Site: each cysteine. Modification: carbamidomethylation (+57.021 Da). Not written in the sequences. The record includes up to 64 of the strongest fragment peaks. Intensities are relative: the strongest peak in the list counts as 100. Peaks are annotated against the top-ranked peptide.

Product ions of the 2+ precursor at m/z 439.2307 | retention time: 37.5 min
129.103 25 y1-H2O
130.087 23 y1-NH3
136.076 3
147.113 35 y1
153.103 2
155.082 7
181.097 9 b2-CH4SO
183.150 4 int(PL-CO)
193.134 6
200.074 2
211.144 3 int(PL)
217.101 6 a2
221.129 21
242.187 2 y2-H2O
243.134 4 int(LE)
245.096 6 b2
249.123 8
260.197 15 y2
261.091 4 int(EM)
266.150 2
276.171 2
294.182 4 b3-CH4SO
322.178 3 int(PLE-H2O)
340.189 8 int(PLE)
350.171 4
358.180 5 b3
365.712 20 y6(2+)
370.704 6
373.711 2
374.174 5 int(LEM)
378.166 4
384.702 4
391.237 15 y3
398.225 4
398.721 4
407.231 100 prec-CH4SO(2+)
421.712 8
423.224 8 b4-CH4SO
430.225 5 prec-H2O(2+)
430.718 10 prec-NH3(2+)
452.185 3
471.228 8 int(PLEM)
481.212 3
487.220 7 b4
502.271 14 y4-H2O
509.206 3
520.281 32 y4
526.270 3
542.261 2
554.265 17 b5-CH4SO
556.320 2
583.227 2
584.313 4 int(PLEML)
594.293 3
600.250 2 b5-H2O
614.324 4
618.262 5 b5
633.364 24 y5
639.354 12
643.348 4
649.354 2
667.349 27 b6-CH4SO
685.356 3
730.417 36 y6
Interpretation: M(+15.99)PLEMLK
P(correct): 0.99
Modified residues: oxidation on M1; Molecular formula: C38H68N8O11S2; Calculated monoisotopic mass: 876.4449 Da; Mass error: +2.2 ppm; Cleavages seen: 6 of 6; Precursor neutral mass: 876.447 Da; Order not fixed by the main ion series: none

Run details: The material is from Homo sapiens. Digestion enzyme: trypsin. MS2 fragmentation method: HCD.